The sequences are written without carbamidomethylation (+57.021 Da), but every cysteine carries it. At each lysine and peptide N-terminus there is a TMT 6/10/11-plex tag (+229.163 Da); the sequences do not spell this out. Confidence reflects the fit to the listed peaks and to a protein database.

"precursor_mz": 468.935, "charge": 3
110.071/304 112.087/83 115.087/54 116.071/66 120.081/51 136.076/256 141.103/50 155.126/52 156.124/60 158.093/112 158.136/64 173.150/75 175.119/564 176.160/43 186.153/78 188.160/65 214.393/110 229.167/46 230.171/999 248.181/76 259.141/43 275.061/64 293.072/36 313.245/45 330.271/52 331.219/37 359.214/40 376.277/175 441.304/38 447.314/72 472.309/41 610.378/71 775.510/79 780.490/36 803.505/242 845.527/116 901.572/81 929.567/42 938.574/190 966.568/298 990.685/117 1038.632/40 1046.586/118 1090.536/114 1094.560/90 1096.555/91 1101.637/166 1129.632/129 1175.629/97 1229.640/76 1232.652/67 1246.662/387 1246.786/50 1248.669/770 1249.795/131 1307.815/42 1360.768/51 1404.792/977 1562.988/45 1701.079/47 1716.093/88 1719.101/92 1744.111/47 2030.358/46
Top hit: ESKYYTR
Confidence in the match: high, 98%
Next best: none
Theoretical neutral mass: 1403.7815 Da
Share of listed intensity explained: 49%
Cleavages seen: 5 of 6
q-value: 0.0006
From protein: UDP-glucuronosyltransferase 1A6 (UGT1A6, P19224)
Position in protein: 69-75
Protein's organism: Homo sapiens
Measured neutral mass: 1403.783 Da
Matched peaks:
imm(R-17)	112.09
imm(Y)	136.08
y1-17	158.09
y1	175.12
tag ion	230.17
y2-17	259.14
a1	331.22
b1	359.21
a3	775.51
b3	803.51
a4	938.57
b4	966.57
y6	1046.59
a5	1101.64
b5	1129.63
prec	1404.79

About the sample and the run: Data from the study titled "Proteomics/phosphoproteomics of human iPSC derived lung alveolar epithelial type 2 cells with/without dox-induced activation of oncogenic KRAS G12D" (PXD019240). Species sampled: Homo sapiens. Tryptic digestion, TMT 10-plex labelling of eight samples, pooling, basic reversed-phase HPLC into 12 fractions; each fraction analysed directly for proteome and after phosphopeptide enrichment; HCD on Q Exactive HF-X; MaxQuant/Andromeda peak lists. Conditions of this sample: strain: iPSC line with NKX2-1 GFP and SFTPC tdTomato reporters; material: iPSC-derived alveolar epithelial type 2 cells; genotype: doxycycline-inducible KRAS G12D in AAVS1; extract: whole proteome; tmt mix: doxycycline vs vehicle. The protease here was trypsin. The instrument was Q Exactive HF-X. Where isotope peaks gave a fragment's charge, it was converted to its singly charged m/z.